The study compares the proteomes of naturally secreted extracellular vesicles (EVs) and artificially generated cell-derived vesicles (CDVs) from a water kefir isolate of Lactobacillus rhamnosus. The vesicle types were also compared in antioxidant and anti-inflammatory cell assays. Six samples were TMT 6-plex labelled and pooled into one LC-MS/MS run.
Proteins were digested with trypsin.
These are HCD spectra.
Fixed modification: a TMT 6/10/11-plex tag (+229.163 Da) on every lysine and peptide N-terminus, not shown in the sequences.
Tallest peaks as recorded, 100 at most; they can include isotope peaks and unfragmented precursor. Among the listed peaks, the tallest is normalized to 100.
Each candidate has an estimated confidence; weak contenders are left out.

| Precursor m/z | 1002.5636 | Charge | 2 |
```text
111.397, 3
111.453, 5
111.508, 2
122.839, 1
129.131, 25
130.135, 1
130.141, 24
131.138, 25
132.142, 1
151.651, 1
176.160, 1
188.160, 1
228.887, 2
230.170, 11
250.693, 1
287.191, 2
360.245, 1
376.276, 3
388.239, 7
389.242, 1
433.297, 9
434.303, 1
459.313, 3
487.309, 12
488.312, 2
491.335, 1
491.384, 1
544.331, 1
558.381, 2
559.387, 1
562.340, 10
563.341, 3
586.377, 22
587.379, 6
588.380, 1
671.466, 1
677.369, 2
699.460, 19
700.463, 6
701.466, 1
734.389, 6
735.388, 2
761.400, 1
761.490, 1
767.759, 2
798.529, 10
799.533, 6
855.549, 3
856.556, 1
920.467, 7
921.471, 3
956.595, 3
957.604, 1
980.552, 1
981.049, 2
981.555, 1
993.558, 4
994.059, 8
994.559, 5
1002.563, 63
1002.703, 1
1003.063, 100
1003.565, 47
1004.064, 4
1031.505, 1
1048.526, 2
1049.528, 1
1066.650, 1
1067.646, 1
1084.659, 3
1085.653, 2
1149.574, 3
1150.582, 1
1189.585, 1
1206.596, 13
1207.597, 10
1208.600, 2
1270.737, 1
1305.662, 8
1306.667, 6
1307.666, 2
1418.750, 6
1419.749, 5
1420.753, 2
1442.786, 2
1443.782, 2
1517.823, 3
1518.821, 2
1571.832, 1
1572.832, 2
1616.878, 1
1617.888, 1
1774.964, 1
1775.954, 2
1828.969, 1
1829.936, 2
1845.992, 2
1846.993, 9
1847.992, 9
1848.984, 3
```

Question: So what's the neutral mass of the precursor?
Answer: 2003.113 Da. Working: subtract the proton mass 1.00728 from the m/z, then multiply by 2.

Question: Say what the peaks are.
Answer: 1003.06: precursor 2+ isotope, 1002.56: precursor 2+, 1003.57: precursor 2+ 2nd isotope, 131.14: reporter, 129.13: reporter, 130.14: reporter, 586.38: b4, 699.46: b5, 1206.60: y9, 487.31: b3, 230.17: tag ion, 1207.60: y9 isotope, 798.53: b6, 562.34: y3, 433.30: y2, 994.06: precursor-H2O 2+ isotope, 1305.66: y10, 388.24: b2, 920.47: y6, 1306.67: y10 isotope, 700.46: b5 isotope, 799.53: b6 isotope, 587.38: b4 isotope, 734.39: y5, 1418.75: y11, 1419.75: y11 isotope, 994.56: precursor-H2O 2+ 2nd isotope, 993.56: precursor-H2O 2+, 1004.06: precursor 2+ 3rd isotope, 376.28: y1, 1517.82: y12, 921.47: y6 isotope, 459.31: a3, 1149.57: y8, 1084.66: b9, 563.34: y3 isotope, 956.60: b8, 855.55: b7, 488.31: b3 isotope, 1518.82: y12 isotope, 558.38: a4, 1048.53: y7, 1420.75: y11 2nd isotope, 1307.67: y10 2nd isotope, 1085.65: b9 isotope, 1443.78: b12 isotope, 677.37: y4, 735.39: y5 isotope, 287.19: b1, 1208.60: y9 2nd isotope, 1442.79: b12, 360.25: a2, 1031.51: y7-NH3, 856.56: b7 isotope, 1150.58: y8 isotope, 1617.89: y13 isotope, 130.14: reporter, 957.60: b8 isotope, 1049.53: y7 isotope, 671.47: a5, 544.33: y3-H2O, 701.47: b5 2nd isotope, 389.24: b2 isotope, 1067.65: b9-H2O isotope, 132.14: reporter isotope, 559.39: a4 isotope, 1616.88: y13, 434.30: y2 isotope, 1270.74: b10, 588.38: b4 2nd isotope, 1571.83: b13, 1066.65: b9-H2O

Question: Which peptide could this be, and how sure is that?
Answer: GTVVIVGTQWGDEGK
Confidence: 99%
Lower-ranked matches: none in contention